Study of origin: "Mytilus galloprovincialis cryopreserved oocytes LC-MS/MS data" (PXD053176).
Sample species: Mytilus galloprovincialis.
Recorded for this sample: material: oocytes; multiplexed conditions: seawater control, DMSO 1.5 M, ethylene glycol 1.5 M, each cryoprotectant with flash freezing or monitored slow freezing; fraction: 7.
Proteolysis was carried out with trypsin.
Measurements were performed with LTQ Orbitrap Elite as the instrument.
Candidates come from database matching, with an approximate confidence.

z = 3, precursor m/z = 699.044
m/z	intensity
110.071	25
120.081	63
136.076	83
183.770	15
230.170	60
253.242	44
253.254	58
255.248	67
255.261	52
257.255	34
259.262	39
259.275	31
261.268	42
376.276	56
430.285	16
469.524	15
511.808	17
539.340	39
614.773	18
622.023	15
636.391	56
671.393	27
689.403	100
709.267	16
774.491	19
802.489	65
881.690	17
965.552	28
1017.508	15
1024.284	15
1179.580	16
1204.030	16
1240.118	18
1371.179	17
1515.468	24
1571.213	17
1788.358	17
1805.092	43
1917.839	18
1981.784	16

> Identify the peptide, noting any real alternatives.
[+229.1629]-ISATSIYFESMPYK[+229.1629] 99%

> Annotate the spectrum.
120.081 → immonium F
136.076 → immonium Y
230.170 → whole tag
376.276 → y_1
430.285 → b_2
539.340 → y_2
636.391 → y_3
671.393 → b_5-18
689.403 → b_5
774.491 → a_6
802.489 → b_6
965.552 → b_7

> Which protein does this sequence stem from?
Serine hydroxymethyltransferase (MGAL_10B048734, A0A8B6GKD8), residues 164 to 177.

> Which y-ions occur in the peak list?
y1, y2 and y3.

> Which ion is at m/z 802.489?
The annotation at m/z 802.489 is b_6, which stands for the first 6 residues (ISATSI), charge 1+.